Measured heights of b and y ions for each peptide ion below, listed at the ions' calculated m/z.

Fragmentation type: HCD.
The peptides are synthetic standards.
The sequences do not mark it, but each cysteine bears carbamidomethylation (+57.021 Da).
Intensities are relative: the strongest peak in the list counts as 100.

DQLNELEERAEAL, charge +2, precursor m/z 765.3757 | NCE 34
132.1019	10	y1+
203.1390	10	y2+
244.0928	100	b2+
357.1768	20	b3+
471.2198	4	b4+
559.3198	12	y5+
564.2700	1	b9++
587.2910	2	y10++
600.2624	7	b5+
688.3624	20	y6+
817.4050	32	y7+
930.4891	31	y8+
971.4316	7	b8+
1059.5317	20	y9+
1127.5327	3	b9+
1173.5746	37	y10+
1198.5698	1	b10+
1286.6587	15	y11+
1327.6124	3	b11+

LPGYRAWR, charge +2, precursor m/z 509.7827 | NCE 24
175.1190	68	y1+
211.1441	16	b2+
361.1983	5	y2+
404.7143	37	y6++
432.2354	26	y3+
453.2407	100	y7++
587.3300	9	b5+
658.3671	8	b6+
808.4213	8	y6+
844.4464	59	b7+

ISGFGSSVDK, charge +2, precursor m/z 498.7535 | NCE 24
147.1128	2	y1+
201.1234	50	b2+
258.1448	4	b3+
262.1397	3	y2+
361.2082	1	y3+
370.1847	2	y7++
398.6954	2	y8++
405.2133	3	b4+
442.2114	6	y9++
448.2402	2	y4+
462.2347	1	b5+
535.2722	4	y5+
549.2667	1	b6+
592.2937	32	y6+
735.3672	1	b8+
739.3621	11	y7+
796.3835	100	y8+
850.3941	1	b9+
883.4156	97	y9+